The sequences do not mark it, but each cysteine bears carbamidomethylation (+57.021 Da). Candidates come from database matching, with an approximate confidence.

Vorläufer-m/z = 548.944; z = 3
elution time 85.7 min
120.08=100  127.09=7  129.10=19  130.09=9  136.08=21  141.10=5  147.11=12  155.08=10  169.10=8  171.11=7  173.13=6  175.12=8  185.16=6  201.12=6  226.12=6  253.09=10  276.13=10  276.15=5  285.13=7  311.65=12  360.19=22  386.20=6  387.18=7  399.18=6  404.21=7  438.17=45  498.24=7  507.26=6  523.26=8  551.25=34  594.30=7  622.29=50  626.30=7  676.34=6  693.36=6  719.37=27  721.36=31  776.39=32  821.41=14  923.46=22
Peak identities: y1 147.11, y2 276.15, y3 404.21, y6 719.37, y6++ 360.19, y7 776.39, y8 923.46, b2 253.09, b4 438.17, b5 551.25, b5++ 276.13, b6 622.29, b6++ 311.65, b7 721.36, y1-H2O 129.10, y1-NH3 130.09, y3-H2O 386.20, y3-NH3 387.18, a5 523.26, a6 594.30, a7 693.36, internal-GP-CO 127.09, internal-PA-CO 141.10, internal-GP 155.08, internal-PA 169.10, internal-AV 171.11, internal-GPA 226.12, F immonium 120.08
Best candidate: HDGQIAVFGPAFQEK via the M+1 peak
Posterior probability: 0.90
Other contenders: n/a
Modifications: none; Calculated monoisotopic mass: 1642.8104 Da; Explained intensity: 84%; Measured neutral mass: 1643.810 Da (M+1 peak); Order not fixed by the main ion series: H1-D2, G3-Q4, P10-F12

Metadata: Organism of origin: Sparus aurata. Experimental condition: material: skin mucus; treatment: hypoxia. The digesting enzyme was trypsin. Data acquired on Q Exactive.